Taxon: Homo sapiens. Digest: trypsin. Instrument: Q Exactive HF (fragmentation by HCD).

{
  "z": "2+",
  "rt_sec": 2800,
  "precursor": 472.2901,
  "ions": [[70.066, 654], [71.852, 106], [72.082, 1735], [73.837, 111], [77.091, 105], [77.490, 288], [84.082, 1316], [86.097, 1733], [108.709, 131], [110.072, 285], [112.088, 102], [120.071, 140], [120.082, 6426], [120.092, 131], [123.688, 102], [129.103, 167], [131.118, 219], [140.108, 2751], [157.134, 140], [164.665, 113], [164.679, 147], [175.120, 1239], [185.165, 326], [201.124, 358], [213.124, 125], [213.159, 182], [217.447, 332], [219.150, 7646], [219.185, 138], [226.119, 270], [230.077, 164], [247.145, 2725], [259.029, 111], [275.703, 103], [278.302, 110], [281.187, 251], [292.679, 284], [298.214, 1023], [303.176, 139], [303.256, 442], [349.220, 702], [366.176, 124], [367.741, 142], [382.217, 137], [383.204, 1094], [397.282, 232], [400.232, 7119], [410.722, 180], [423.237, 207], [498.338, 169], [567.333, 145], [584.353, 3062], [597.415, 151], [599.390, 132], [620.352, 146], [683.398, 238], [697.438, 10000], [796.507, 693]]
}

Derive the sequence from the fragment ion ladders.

From precursor m/z 472.2901 and charge 2+, the neutral mass comes to 942.566 Da.

y-ion series, C-terminus onward, starting at 19.018 (water plus a proton):
y1 175.120: +156.102 = R
y2 303.176: +128.056 = Q
y3 400.232: +97.056 = P
y(n) 584.353: +184.121 = a gap, perhaps A + L/I
y(n) 697.438: +113.085 = L/I
y(n) 796.507: +99.069 = V
Last y ion to MH+: 147.07 = F

Result: FVL{184.121}PQR, incomplete where a mass is shown. Read L as L or I.

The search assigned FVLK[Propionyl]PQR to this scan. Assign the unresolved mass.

184.121 = K[Propionyl] (calculated 184.121)
The whole peptide comes to 942.565 Da, against 942.566 measured.

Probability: 90%
Peak assignments:
Imm-P: 70.07
Imm-V: 72.08
Imm-L/I: 86.10
Imm-R-NH3: 112.09
Imm-F: 120.08
y1: 175.12
int VL-CO: 185.17
int VL: 213.16
a2: 219.15
int PQ: 226.12
b2: 247.15
y4²⁺: 292.68
int LK[Propionyl]: 298.21
y2: 303.18
y5²⁺: 349.22
y3-NH3: 383.20
int VLK[Propionyl]: 397.28
y3: 400.23
y4-NH3: 567.33
y4: 584.35
y5: 697.44
y6: 796.51